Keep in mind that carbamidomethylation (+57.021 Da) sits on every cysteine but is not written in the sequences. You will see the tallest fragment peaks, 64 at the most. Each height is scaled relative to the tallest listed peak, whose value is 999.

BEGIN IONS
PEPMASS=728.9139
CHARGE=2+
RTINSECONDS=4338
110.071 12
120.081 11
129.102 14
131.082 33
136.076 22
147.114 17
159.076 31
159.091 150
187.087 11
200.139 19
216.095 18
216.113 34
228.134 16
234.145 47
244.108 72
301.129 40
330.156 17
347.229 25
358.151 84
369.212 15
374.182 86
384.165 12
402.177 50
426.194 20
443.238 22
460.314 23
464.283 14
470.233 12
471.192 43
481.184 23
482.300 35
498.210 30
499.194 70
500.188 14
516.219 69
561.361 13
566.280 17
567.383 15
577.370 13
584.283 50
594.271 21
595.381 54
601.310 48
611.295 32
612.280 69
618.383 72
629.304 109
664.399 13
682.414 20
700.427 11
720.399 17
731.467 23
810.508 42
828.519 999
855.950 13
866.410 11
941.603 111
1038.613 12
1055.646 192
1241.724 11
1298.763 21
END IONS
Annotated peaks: 147.114 [y1 +K], 234.145 [y2 +S], 347.229 [y3 +L], 460.314 [y4 +L], 561.361 [y5 +T], 618.383 [y6 +G], 731.467 [y7 +I], 828.519 [y8 +P], 941.603 [y9 +I], 1055.646 [y10 +N], 1241.724 [y11 +W], 159.076 [b2 +SA], 402.177 [b4 +GW], 516.219 [b5 +N], 629.304 [b6 +I], 129.102 [y1-H2O], 810.508 [y8-H2O], 1038.613 [y10-NH3], 384.165 [b4-H2O], 498.210 [b5-H2O], 499.194 [b5-NH3], 611.295 [b6-H2O], 612.280 [b6-NH3], 131.082 [a2], 374.182 [a4], 601.310 [a6], 720.399 [p-NH3 2+], 200.139 [int NI-CO], 216.113 [int GW-CO], 228.134 [int NI], 244.108 [int GW], 301.129 [int WN], 358.151 [int GWN], 369.212 [int PIGT], 482.300 [int PIGTL], 595.381 [int PIGTLL], 159.091 [imm. W]
Candidate peptides:
  SAGWNIPIGTLLSK (99%)
Mass error: +3.2 ppm; Intensity explained: 86%; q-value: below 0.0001

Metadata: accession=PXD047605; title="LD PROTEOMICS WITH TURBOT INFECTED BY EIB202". Sample: Scophthalmus maximus. Sample details: material: liver lipid droplets; time: 48 hours post-injection; treatment: PBS injection (control). Digest: trypsin. Mass spectrometer: Q Exactive HF. Fragmentation method: HCD.